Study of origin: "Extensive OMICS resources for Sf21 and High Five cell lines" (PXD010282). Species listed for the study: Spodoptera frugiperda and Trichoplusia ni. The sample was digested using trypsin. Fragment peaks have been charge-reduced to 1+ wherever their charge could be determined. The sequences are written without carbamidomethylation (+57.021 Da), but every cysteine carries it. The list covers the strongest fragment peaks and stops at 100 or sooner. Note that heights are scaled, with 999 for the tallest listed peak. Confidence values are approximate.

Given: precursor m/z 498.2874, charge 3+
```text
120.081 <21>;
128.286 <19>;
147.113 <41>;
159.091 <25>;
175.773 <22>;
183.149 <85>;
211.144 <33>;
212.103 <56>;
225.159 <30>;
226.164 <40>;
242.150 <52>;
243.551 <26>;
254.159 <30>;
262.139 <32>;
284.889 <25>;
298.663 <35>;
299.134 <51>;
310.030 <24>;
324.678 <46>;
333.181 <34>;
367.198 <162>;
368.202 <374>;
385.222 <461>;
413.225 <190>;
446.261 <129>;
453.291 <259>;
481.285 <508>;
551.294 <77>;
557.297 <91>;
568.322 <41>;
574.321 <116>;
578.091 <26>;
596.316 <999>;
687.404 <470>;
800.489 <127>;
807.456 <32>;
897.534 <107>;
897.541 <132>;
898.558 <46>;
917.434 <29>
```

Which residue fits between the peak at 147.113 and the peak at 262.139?
The residue matching the gap of 115.026 is aspartate (D), residue mass 115.027.

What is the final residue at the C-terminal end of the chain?
The residue is lysine (K).

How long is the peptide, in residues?
Number of residues: 13.

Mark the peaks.
y1 = 147.113 | internal-LP-CO = 183.149 | internal-LP = 211.144 | internal-PN = 212.103 | internal-IQ = 242.150 | y2 = 262.139 | b5(2+) = 298.663 | y3 = 333.181 | b3 = 385.222 | y4 = 446.261 | y5-NH3 = 557.297 | a5 = 568.322 | y5 = 574.321 | b5 = 596.316 | y6 = 687.404 | y7 = 800.489 | y8 = 897.541

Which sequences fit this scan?
#1 RDLPNPLIQLADK [near certain, 99%]

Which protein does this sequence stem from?
LOW QUALITY PROTEIN: metastasis-associated protein MTA3 (LOC118275262, A0A9R0DQG8, Spodoptera frugiperda), residues 49 to 61 (not unique: other genes encoding it, 2).